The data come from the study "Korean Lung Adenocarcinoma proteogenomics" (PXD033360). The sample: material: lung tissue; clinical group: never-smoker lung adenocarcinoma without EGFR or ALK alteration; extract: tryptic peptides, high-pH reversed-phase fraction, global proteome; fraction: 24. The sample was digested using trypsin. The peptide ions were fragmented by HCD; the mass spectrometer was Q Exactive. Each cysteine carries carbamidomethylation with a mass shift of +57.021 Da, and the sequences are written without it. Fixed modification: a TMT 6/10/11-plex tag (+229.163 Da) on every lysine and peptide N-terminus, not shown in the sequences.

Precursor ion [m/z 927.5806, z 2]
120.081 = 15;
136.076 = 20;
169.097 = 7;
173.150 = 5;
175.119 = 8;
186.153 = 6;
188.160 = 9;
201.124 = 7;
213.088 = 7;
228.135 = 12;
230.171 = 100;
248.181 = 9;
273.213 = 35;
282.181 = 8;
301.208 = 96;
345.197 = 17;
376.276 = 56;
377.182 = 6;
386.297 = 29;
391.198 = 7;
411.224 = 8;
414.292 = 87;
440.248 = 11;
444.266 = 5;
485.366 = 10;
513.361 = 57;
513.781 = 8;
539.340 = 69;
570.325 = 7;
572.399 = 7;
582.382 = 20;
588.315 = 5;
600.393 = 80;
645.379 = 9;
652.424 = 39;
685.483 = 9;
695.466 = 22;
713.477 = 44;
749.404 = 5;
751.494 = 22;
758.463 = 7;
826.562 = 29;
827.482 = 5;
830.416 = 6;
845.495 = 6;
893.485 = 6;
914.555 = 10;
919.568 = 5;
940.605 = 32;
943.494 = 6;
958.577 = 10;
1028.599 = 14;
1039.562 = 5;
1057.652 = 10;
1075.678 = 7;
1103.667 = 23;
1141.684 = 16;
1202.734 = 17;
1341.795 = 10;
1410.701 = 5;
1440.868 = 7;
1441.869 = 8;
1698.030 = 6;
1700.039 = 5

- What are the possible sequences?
  AIVSILNYVIYK
Estimated confidence: confident, 99%

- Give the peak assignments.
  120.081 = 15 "none";
136.076 = 20 "imm. Y";
169.097 = 7 "none";
173.150 = 5 "none";
175.119 = 8 "none";
186.153 = 6 "none";
188.160 = 9 "none";
201.124 = 7 "internal-SI";
213.088 = 7 "none";
228.135 = 12 "internal-LN";
230.171 = 100 "cleaved tag";
248.181 = 9 "none";
273.213 = 35 "a1";
282.181 = 8 "none";
301.208 = 96 "b1";
345.197 = 17 "none";
376.276 = 56 "y1";
377.182 = 6 "internal-NYV";
386.297 = 29 "a2";
391.198 = 7 "internal-LNY";
411.224 = 8 "none";
414.292 = 87 "b2";
440.248 = 11 "none";
444.266 = 5 "none";
485.366 = 10 "a3";
513.361 = 57 "b3";
513.781 = 8 "none";
539.340 = 69 "y2";
570.325 = 7 "none";
572.399 = 7 "a4";
582.382 = 20 "b4-18";
588.315 = 5 "none";
600.393 = 80 "b4";
645.379 = 9 "none";
652.424 = 39 "y3";
685.483 = 9 "a5";
695.466 = 22 "b5-18";
713.477 = 44 "b5";
749.404 = 5 "none";
751.494 = 22 "y4";
758.463 = 7 "none";
826.562 = 29 "b6";
827.482 = 5 "none";
830.416 = 6 "none";
845.495 = 6 "none";
893.485 = 6 "none";
914.555 = 10 "y5";
919.568 = 5 "none";
940.605 = 32 "b7";
943.494 = 6 "none";
958.577 = 10 "none";
1028.599 = 14 "y6";
1039.562 = 5 "none";
1057.652 = 10 "none";
1075.678 = 7 "a8";
1103.667 = 23 "b8";
1141.684 = 16 "y7";
1202.734 = 17 "b9";
1341.795 = 10 "y9";
1410.701 = 5 "none";
1440.868 = 7 "y10";
1441.869 = 8 "y10 M+1";
1698.030 = 6 "none";
1700.039 = 5 "none"